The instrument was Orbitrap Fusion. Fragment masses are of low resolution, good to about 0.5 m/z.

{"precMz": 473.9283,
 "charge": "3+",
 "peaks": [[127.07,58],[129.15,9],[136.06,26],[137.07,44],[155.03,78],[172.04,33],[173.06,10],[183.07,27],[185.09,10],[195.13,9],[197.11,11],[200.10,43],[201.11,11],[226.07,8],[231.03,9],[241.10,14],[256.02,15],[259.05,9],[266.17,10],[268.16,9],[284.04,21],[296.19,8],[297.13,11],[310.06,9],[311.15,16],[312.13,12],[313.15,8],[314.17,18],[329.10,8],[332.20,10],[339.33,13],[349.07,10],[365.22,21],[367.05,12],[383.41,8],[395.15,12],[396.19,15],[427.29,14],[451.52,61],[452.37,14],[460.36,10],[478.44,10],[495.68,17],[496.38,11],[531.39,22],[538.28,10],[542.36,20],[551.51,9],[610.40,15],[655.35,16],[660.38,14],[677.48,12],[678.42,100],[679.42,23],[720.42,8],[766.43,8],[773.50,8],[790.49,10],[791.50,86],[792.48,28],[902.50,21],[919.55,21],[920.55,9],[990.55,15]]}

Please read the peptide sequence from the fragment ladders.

The 3+ precursor ion, m/z 473.9283, has neutral mass 1418.763 Da.

The y ions, taken from the C-terminus, build up from water plus a proton (19.018):
y ion 155.03: +136.01 = residues left unassigned
y ion 268.16: +113.13 = L/I
y ion 365.22: +97.06 = P
y ion 531.39: +166.17 = residues left unassigned
y ion 678.42: +147.03 = F
y ion 791.50: +113.08 = L/I
y ion 919.55: +128.05 = K/Q
y ion 990.55: +71.00 = A
Between the last y ion and the whole peptide (MH+): 429.22 = residues left unassigned

The steps fix [429.22 Da]A(K/Q)LF[166.17 Da]PL[136.01 Da], where a mass stands for residues that they leave open. L is written for L/I.

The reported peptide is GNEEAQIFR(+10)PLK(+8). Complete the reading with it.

GNEE accounts for the 429.22 gap (calc. 429.150).
R(+10) accounts for the 166.17 gap (calc. 166.109).
K(+8) accounts for the 136.01 gap (calc. 136.109).
Calculated mass 1418.764 Da; observed 1418.763 Da.

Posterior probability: 99%
Ion assignments: 137.07 y1-H2O, 155.03 y1, 172.04 b2, 183.07 y3++, 266.17 y4++, 268.16 y2, 284.04 b3-NH3, 365.22 y3, 396.19 y6++, 460.36 y7++, 531.39 y4, 660.38 y5-H2O, 678.42 y5, 679.42 y5 isotope, 791.50 y6, 792.48 y6 isotope, 902.50 y7-NH3, 919.55 y7, 920.55 y7 isotope, 990.55 y8